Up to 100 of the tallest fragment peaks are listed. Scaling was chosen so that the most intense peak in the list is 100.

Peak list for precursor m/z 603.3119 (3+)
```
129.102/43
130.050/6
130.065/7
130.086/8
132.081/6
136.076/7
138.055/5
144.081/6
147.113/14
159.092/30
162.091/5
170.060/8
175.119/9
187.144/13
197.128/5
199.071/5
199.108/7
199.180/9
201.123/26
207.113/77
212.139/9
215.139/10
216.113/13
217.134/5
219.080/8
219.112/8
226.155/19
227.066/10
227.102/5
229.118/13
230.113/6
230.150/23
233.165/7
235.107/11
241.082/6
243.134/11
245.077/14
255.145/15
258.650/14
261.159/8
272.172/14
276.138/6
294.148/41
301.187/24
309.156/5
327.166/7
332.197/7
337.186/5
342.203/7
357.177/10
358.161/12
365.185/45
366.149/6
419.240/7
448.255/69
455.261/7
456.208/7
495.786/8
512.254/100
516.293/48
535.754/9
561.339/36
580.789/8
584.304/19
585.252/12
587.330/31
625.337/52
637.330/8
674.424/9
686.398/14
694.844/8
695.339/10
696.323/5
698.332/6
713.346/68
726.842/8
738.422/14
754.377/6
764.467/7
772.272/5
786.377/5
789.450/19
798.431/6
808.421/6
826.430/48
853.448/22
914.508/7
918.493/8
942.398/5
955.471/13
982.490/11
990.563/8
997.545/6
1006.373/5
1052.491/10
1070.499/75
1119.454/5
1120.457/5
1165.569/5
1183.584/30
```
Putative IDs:
1. KPTQEELEDLIFAM[Oxidation]K	99%
Formula: C80H130N18O27S | Calculated mass: 1806.9074 Da | Error: +3.6 ppm | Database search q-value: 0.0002 | Protein: Bifunctional purine biosynthesis protein PurH (purH, A3DEU9) | Order taken from the database: K1-P2, T3-Q4
Fragment ions:
147.113: y1
294.148: y2
365.185: y3
512.254: y4
625.337: y5
738.422: y6
853.448: y7
982.490: y8
226.155: b2
455.261: b4
584.304: b5
713.346: b6
357.177: b6(2+)
826.430: b7
955.471: b8
1070.499: b9
535.754: b9(2+)
1183.584: b10
129.102: y1-18
130.086: y1-17
230.150: y2-64
276.138: y2-18
301.187: y3-64
448.255: y4-64
561.339: y5-64
674.424: y6-64
789.450: y7-64
918.493: y8-64
695.339: b6-18
696.323: b6-17
808.421: b7-18
1052.491: b9-18
1165.569: b10-18
798.431: a7
199.108: internal PT
201.123: internal DL-28
215.139: internal EL-28
219.080: internal AM[Oxidation]
219.112: internal FA
227.066: internal ED-18
229.118: internal DL
230.113: internal TQ
233.165: internal IF-28
243.134: internal EL
245.077: internal ED
261.159: internal IF
309.156: internal PTQ-18
327.166: internal PTQ
332.197: internal IFA
342.203: internal DLI
358.161: internal LED
366.149: internal FAM[Oxidation]
456.208: internal PTQE
585.252: internal PTQEE
698.332: internal PTQEEL

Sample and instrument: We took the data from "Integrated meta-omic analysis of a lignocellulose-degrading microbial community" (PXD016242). The sample: organism: SEM1b microbial consortium (Ruminiclostridium thermocellum, Coprothermobacter proteolyticus, Methanothermobacter thermautotrophicus and others); material: cells from culture; medium: spruce cellulose medium; time: 23 h. Protease used: trypsin. MS/MS on Q Exactive, fragmentation by HCD.